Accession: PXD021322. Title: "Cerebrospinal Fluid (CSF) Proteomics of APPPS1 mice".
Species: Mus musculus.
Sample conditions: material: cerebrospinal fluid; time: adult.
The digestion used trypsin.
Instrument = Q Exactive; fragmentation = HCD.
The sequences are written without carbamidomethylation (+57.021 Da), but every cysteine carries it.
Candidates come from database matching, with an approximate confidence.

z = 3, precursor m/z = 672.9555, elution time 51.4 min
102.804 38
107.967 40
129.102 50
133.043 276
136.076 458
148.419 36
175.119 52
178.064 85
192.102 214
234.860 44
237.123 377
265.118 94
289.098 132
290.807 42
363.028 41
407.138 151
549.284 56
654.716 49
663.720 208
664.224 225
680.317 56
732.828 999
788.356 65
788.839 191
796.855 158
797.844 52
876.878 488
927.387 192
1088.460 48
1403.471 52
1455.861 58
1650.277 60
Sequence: YTCQPCRDQQMLCTR
Confidence: confident
Not ruled out: n/a
Mods: only the fixed ones | Chemical formula: C79H129N27O27S4 | Precursor neutral mass: 2015.845 Da
Fragment ions:
m/z 133.043: imm C(cam)
m/z 136.076: imm Y
m/z 175.119: y1
m/z 237.123: a2
m/z 265.118: b2
m/z 289.098: int CQ
m/z 407.138: b3-H2O
m/z 549.284: y4
m/z 680.317: y5
m/z 732.828: y11^2
m/z 788.356: y12-NH3^2
m/z 796.855: y12^2
m/z 876.878: y13^2
m/z 927.387: y14^2